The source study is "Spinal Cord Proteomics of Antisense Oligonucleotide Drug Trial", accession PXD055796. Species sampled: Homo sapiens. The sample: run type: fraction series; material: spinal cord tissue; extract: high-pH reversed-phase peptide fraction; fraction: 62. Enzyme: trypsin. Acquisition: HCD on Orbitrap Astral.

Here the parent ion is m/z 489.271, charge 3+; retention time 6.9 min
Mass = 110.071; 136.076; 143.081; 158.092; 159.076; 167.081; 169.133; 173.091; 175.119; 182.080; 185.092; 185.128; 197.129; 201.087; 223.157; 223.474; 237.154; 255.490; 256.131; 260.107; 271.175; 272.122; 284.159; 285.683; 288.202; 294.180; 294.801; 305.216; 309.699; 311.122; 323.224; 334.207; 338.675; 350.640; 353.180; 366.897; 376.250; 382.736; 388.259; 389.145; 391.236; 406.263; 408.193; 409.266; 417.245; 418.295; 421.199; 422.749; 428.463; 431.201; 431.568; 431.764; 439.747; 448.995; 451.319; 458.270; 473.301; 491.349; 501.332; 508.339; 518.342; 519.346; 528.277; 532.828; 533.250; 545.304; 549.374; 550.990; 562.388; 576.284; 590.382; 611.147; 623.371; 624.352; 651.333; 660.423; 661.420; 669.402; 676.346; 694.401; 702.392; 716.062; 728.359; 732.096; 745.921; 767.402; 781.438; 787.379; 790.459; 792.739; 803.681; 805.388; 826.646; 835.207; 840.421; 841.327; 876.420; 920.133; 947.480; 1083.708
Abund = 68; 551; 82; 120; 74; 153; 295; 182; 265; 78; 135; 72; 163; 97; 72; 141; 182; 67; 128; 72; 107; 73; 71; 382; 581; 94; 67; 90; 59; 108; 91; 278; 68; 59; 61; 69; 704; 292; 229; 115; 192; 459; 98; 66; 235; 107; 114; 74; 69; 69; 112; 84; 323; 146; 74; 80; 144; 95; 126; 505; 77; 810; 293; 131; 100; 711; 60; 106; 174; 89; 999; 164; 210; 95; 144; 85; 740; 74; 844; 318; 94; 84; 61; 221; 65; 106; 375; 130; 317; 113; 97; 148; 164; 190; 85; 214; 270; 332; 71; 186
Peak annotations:
- 175.119: y1
- 288.202: y2
- 417.245: y3
- 545.304: y4
- 676.346: y5
- 338.675: y5²⁺
- 805.388: y6
- 876.420: y7
- 406.263: b1
- 519.346: b2
- 590.382: b3
- 661.420: b4
- 790.459: b5
- 158.092: y1-NH3
- 271.175: y2-NH3
- 528.277: y4-NH3
- 787.379: y6-H2O
- 501.332: b2-H2O
- 491.349: a2
- 562.388: a3
- 272.122: AAE internal
- 305.216: cleaved tag
Candidate peptides:
- [TMTpro]-TLAAEMQELR, probability 99%
Modified residues: a TMTpro tag on the N-terminus
Monoisotopic mass: 1464.7931 Da
Explained intensity: 40%
Bonds covered: 9 of 9
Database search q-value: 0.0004
Protein: Cell cycle and apoptosis regulator protein 2 (CCAR2, Q8N163)
Residues: 856-865